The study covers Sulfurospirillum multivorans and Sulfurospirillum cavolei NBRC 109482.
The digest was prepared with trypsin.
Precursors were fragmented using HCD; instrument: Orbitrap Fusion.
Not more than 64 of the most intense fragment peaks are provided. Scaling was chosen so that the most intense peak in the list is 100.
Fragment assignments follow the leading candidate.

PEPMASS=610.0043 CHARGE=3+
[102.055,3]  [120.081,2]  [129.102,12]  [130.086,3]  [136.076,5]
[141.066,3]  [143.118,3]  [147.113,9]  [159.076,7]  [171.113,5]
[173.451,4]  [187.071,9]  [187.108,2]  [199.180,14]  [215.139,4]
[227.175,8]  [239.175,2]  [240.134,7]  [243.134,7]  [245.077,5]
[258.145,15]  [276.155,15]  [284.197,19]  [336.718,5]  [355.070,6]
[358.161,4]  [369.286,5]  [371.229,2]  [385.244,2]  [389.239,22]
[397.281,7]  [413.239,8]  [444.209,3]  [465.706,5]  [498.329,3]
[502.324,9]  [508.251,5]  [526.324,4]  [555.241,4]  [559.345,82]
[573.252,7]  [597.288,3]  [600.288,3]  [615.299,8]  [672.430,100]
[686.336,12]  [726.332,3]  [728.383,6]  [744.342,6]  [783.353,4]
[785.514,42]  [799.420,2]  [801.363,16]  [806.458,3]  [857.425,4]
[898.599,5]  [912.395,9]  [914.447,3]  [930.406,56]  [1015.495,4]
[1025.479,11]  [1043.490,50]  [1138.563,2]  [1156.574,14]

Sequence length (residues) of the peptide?
Its length is 16 residues.

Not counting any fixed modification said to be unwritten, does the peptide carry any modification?
No modification to report.

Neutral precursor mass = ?
The neutral mass is 1826.991 Da, from (m/z − 1.00728) × 3.

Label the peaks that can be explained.
147.11 (y1), 276.16 (y2), 389.24 (y3), 502.32 (y4), 559.35 (y5), 672.43 (y6), 336.72 (y6(2+)), 785.51 (y7), 898.60 (y8), 187.07 (b2), 444.21 (b4), 573.25 (b5), 686.34 (b6), 801.36 (b7), 930.41 (b8), 465.71 (b8(2+)), 1043.49 (b9), 1156.57 (b10), 129.10 (y1-H2O), 130.09 (y1-NH3), 258.15 (y2-H2O), 371.23 (y3-H2O), 555.24 (b5-H2O), 783.35 (b7-H2O), 912.40 (b8-H2O), 1025.48 (b9-H2O), 1138.56 (b10-H2O), 159.08 (a2), 1015.50 (a9), 143.12 (internal IG-CO), 171.11 (internal IG), 199.18 (internal LI-CO), 215.14 (internal EL-CO), 227.18 (internal LI), 243.13 (internal EL), 245.08 (internal DE), 284.20 (internal IIG), 358.16 (internal ELD), 397.28 (internal LIIG), 413.24 (internal GILE), 102.06 (imm(E))

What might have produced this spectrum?
GEEKELDELIIGILEK (confidence 0.99)